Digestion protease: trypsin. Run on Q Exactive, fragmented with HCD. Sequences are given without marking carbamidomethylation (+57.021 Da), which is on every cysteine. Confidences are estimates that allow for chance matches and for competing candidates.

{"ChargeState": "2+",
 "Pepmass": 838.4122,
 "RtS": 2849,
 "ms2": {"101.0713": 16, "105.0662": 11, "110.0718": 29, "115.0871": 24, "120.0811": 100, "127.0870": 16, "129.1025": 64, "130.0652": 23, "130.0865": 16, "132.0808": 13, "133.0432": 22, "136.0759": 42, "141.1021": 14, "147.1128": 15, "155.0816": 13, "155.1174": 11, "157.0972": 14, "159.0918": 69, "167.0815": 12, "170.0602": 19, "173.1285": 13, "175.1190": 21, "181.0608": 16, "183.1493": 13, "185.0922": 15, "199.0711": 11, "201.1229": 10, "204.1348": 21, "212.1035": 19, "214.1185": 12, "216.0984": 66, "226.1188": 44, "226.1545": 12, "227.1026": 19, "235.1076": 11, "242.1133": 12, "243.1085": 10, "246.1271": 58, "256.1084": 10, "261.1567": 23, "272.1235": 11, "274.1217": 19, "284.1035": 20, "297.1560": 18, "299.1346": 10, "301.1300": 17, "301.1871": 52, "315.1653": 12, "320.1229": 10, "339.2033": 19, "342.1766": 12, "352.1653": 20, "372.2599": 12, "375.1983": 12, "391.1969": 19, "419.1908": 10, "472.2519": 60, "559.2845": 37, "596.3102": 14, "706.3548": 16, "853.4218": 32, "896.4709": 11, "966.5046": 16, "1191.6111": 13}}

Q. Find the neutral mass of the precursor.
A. It comes to 1674.810 Da, via (m/z − 1.00728) × 2.

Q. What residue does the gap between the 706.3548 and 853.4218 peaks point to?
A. Gap: 147.0670 | Match: phenylalanine (F) | Residue mass: 147.0684

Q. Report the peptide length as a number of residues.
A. 16 residues long.

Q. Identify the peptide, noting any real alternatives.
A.
#1 WGGPSPQIFFSPNGGK | 99%

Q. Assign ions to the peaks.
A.
| m/z | ion |
|---|---|
| 147.11 | y1 |
| 204.13 | y2 |
| 261.16 | y3 |
| 375.20 | y4 |
| 472.25 | y5 |
| 559.28 | y6 |
| 706.35 | y7 |
| 853.42 | y8 |
| 966.50 | y9 |
| 1191.61 | y11 |
| 596.31 | y11++ |
| 301.13 | b3 |
| 129.10 | y1-H2O |
| 130.09 | y1-NH3 |
| 212.10 | int GGP |
| 242.11 | int GPS |
| 299.13 | int SPN |
| 339.20 | int PQI |
| 101.07 | Imm-Q |
| 120.08 | Imm-F |
| 159.09 | Imm-W |

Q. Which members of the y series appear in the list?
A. y1, y2, y3, y4, y5, y6, y7, y8, y9 and y11.

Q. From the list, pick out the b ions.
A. b3.